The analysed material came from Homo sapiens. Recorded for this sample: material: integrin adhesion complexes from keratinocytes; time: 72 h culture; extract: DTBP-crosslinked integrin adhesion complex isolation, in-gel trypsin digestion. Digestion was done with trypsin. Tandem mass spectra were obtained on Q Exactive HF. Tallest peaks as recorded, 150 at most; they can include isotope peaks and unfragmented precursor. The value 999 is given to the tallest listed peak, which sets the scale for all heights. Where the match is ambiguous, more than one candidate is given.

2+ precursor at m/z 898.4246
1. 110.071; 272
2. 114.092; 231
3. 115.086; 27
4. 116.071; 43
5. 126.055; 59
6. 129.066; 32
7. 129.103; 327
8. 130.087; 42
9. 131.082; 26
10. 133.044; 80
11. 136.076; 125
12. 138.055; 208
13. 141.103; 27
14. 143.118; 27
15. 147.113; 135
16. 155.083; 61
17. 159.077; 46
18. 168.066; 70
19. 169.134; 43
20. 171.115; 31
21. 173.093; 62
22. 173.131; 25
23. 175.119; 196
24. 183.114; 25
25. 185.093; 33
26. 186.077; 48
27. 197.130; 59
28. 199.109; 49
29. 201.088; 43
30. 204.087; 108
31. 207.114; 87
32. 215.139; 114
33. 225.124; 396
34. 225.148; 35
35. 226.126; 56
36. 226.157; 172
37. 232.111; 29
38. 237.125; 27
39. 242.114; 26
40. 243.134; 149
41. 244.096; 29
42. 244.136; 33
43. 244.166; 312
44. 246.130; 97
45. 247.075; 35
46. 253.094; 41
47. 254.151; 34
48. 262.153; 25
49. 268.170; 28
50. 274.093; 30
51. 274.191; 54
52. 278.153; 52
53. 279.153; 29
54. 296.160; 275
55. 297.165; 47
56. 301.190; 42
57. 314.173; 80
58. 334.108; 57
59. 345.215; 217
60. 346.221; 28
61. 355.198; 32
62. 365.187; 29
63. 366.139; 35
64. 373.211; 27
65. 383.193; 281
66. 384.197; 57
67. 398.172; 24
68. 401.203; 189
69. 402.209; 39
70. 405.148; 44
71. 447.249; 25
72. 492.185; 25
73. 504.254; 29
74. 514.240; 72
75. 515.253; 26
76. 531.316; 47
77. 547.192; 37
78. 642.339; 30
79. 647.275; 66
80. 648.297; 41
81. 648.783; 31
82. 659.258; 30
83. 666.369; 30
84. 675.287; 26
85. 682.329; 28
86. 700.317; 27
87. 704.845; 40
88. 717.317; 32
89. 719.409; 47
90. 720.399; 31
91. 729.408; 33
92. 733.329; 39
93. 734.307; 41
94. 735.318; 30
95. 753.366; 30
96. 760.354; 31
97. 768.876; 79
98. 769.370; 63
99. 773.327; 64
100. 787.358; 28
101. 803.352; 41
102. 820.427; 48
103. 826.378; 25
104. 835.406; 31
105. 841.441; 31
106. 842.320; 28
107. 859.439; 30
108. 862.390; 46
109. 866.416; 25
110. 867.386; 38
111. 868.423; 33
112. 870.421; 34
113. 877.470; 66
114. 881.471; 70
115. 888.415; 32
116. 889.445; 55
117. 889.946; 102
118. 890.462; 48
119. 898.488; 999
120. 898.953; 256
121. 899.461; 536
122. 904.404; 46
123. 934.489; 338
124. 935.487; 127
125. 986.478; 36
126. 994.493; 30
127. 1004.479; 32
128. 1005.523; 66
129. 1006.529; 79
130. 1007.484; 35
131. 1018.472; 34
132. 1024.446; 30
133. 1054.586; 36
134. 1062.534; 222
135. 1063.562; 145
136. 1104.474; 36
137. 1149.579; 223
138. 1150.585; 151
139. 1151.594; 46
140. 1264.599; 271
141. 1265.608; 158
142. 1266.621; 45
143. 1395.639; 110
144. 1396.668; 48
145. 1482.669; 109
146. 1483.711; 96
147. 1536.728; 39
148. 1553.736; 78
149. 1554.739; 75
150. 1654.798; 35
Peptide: (ac)-VTASMDSGAGGTSTSVTPK
P(correct): 85%
Next best: something unlisted (15%)
Bonds covered: 15 of 18; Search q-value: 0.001; Residues whose order the peaks leave open: V1-T2, S13-T14, S15-V16
Ions assigned: 147.113 is y1 | 244.166 is y2 | 345.215 is y3 | 531.316 is y5 | 719.409 is y7 | 820.427 is y8 | 877.470 is y9 | 934.489 is y10 | 1005.523 is y11 | 1062.534 is y12 | 1149.579 is y13 | 1264.599 is y14 | 1395.639 is y15 | 1482.669 is y16 | 1553.736 is y17 | 243.134 is b2 | 314.173 is b3 | 401.203 is b4 | 647.275 is b6 | 734.307 is b7 | 129.103 is y1-18 | 130.087 is y1-17 | 226.157 is y2-18 | 859.439 is y9-18 | 733.329 is y16-17^2 | 225.124 is b2-18 | 296.160 is b3-18 | 383.193 is b4-18 | 514.240 is b5-18 | 773.327 is b8-18 | 114.092 is a1 | 215.139 is a2 | 373.211 is a4 | 129.066 is internal GA | 131.082 is internal AS-28 | 155.083 is internal TA-18 | 159.077 is internal AS | 171.115 is internal TP-28 | 173.093 is internal TA | 199.109 is internal TP | 247.075 is internal MD | 334.108 is internal SMD | 405.148 is internal ASMD | 226.126 is b2-18 M+1 | 244.136 is b2 M+1 | 297.165 is b3-18 M+1 | 346.221 is y3 M+1 | 384.197 is b4-18 M+1 | 402.209 is b4 M+1 | 935.487 is y10 M+1 | 1006.529 is y11 M+1 | 1150.585 is y13 M+1 | 1151.594 is y13 M+2 | 1265.608 is y14 M+1 | 1266.621 is y14 M+2 | 1554.739 is y17 M+1